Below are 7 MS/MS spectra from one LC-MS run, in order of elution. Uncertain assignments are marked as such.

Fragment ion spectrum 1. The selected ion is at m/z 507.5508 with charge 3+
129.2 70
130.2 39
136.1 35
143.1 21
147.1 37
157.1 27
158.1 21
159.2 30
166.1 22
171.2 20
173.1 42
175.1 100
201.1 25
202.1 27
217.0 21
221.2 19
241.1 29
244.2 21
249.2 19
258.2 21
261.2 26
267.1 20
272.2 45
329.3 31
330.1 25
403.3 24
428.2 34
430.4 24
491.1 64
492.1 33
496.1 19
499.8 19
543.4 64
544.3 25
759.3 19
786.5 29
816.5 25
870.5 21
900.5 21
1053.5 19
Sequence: EDQGNDDQEMPLK via the M+2 peak
P(correct): 50%
Fragment matches: [(129.2, "y1-H2O"), (147.1, "y1"), (430.4, "b4"), (217.0, "a2")]

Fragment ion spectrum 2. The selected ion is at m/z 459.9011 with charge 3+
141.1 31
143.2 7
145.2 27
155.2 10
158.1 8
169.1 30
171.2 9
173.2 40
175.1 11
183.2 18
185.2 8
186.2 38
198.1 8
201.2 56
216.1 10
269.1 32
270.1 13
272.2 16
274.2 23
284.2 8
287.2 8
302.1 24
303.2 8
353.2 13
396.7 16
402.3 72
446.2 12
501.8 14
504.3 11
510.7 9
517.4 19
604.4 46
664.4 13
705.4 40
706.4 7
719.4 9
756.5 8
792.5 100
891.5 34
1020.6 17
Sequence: ANTAEVSTSDVRK
P(correct): 99%
Matched intensity: 58%
Fragment matches: [(792.5, "y7"), (402.3, "y3"), (604.4, "y5"), (705.4, "y6"), (186.2, "b2"), (891.5, "y8"), (269.1, "b3-H2O"), (169.1, "b2-NH3"), (517.4, "y4"), (1020.6, "y9"), (396.7, "y7++"), (353.2, "y6++"), (446.2, "y8++"), (510.7, "y9++"), (756.5, "b8-H2O"), (158.1, "a2"), (287.2, "b3"), (143.2, "y2-H2O++"), (706.4, "y6 13C")]

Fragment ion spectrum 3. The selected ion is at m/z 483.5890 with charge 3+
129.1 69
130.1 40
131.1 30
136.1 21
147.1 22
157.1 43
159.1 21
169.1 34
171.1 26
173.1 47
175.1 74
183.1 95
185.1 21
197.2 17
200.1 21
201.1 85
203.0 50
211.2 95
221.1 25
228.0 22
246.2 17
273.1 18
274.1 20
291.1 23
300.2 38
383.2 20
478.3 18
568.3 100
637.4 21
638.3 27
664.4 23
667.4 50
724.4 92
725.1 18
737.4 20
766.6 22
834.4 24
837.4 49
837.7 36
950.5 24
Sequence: SDAQPLLGGAGVHAR
P(correct): 99%
Matched intensity: 34%
Fragment matches: [(724.4, "y8"), (175.1, "y1"), (203.0, "b2"), (667.4, "y7"), (837.4, "y9"), (157.1, "y1-H2O"), (638.3, "b14++"), (950.5, "y10"), (228.0, "y2-H2O"), (185.1, "b2-H2O"), (383.2, "y3"), (274.1, "b3"), (246.2, "y2")]

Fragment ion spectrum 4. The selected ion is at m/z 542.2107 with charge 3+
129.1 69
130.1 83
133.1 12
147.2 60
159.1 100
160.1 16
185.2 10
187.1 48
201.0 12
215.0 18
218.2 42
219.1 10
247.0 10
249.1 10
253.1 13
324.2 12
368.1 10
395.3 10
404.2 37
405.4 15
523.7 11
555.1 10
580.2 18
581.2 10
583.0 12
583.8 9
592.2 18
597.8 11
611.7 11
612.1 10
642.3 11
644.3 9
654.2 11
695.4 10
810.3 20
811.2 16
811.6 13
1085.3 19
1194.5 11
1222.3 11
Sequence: C(pyrocam)ADLHDDC(cam)NHWAK
P(correct): 70%
Fragment matches: [(159.1, "imm(W)"), (130.1, "y1-NH3"), (129.1, "y1-H2O"), (147.2, "y1"), (187.1, "a2"), (218.2, "y2"), (404.2, "y3"), (810.3, "b7"), (592.2, "y9++"), (580.2, "b5"), (215.0, "b2"), (523.7, "y8++"), (611.7, "b10++"), (695.4, "b6 or b11-H2O++")]

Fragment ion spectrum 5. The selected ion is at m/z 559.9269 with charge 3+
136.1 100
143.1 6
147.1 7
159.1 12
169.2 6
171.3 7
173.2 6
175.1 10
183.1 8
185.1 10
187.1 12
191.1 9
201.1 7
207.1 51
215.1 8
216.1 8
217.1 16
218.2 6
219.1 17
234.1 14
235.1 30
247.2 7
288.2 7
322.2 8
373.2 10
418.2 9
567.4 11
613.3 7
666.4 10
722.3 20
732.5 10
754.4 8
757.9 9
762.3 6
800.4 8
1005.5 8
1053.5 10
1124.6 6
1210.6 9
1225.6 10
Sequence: YASMTADAIANELASK and a sodium ion in place of a proton (+21.982 Da), position not fixed by the fragments
P(correct): 90%
Fragment matches: [(136.1, "imm(Y)"), (207.1, "a2"), (235.1, "b2"), (722.3, "y14++"), (217.1, "b2-H2O or y2-NH3"), (234.1, "y2"), (1225.6, "y12"), (732.5, "y7"), (1053.5, "y10"), (418.2, "y4"), (757.9, "y15++"), (216.1, "y2-H2O"), (322.2, "b3"), (613.3, "y12++"), (147.1, "y1"), (288.2, "y3-NH3"), (1124.6, "y11"), (762.3, "b7")]

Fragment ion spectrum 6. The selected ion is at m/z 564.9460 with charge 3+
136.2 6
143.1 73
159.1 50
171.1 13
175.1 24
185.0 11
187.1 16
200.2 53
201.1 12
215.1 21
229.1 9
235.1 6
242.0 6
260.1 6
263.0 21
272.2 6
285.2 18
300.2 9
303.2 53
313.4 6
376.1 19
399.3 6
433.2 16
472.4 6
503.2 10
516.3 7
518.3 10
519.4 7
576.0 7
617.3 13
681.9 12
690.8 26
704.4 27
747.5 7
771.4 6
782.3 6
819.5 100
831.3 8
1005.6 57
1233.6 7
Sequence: AAGLFDLWN(deam)GQTDKR
P(correct): 98%
Matched intensity: 70%
Fragment matches: [(819.5, "y7"), (143.1, "b2"), (1005.6, "y8"), (200.2, "b3"), (303.2, "y2"), (159.1, "imm(W)"), (704.4, "y6"), (690.8, "y11++"), (175.1, "y1"), (285.2, "y2-H2O or a4"), (617.3, "y10++"), (681.9, "y11-H2O++"), (503.2, "y8++"), (1233.6, "y10"), (747.5, "y12++"), (260.1, "y4++"), (313.4, "b4")]

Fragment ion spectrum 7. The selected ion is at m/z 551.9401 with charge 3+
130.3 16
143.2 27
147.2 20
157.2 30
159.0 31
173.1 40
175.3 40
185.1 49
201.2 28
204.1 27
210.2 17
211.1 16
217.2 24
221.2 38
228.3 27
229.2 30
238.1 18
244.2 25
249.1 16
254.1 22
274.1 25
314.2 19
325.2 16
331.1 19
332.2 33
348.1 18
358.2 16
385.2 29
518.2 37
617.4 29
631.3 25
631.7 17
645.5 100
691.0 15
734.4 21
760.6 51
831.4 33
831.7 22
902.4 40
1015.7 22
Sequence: N(deam)GTFSMLAAELADKGK
P(correct): 95%
Matched intensity: 39%
Fragment matches: [(760.6, "y7"), (173.1, "b2"), (902.4, "y9"), (518.2, "y5"), (332.2, "y3"), (831.4, "y8"), (617.4, "y12++"), (204.1, "y2"), (631.3, "y6"), (274.1, "b3"), (1015.7, "y10"), (734.4, "b7-H2O"), (147.2, "y1"), (314.2, "y3-H2O"), (691.0, "y13++")]

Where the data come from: Organism: Prymnesium parvum. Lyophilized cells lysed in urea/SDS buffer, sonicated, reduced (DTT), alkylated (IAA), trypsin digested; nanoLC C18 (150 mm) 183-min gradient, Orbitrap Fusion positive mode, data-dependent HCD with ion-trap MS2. Sample conditions: strain: 12B1; material: lyophilized cell pellet; extract: tryptic peptides (urea/SDS lysate). Digestion enzyme: trypsin. Peptides were fragmented with HCD and the spectra were recorded on Orbitrap Fusion. The fragment scans are low resolution (about ±0.5 m/z).